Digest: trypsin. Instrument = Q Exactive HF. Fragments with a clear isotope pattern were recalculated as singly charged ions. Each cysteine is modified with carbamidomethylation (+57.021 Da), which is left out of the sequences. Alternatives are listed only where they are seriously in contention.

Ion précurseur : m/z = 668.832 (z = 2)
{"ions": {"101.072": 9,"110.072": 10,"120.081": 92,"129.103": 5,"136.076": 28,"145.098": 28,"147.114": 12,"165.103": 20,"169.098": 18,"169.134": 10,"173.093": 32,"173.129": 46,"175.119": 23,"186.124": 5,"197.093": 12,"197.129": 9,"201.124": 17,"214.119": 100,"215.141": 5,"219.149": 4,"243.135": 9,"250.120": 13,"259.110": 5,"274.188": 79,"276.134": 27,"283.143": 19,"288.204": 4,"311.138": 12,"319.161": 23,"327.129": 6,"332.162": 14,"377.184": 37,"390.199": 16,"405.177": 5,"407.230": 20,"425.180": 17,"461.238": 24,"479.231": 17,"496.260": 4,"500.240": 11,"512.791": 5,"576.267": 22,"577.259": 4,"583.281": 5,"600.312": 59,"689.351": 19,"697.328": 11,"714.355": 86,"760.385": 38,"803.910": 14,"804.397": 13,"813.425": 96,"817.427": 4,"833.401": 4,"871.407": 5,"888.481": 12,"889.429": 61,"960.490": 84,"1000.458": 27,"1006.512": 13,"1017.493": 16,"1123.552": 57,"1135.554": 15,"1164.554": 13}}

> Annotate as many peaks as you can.
y1: 175.119
y2: 274.188
y5: 600.312
y6: 714.355
y7: 813.425
y8: 960.490
y9: 1123.552
b2: 214.119
b3: 377.184
y5-NH3: 583.281
y6-NH3: 697.328
b2-NH3: 197.093
a2: 186.124
internal YF-CO: 283.143
internal YF: 311.138
internal PND: 327.129
internal NYF: 425.180
immonium F: 120.081
immonium Y: 136.076

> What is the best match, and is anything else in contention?
VNYFVNPNDVR
Certainty: fairly high, 90%

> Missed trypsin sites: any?
No.

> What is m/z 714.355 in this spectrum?
m/z 714.355 is identified as y6, representing the last 6 residues (NPNDVR), charge 1+.

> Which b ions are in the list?
b2 and b3.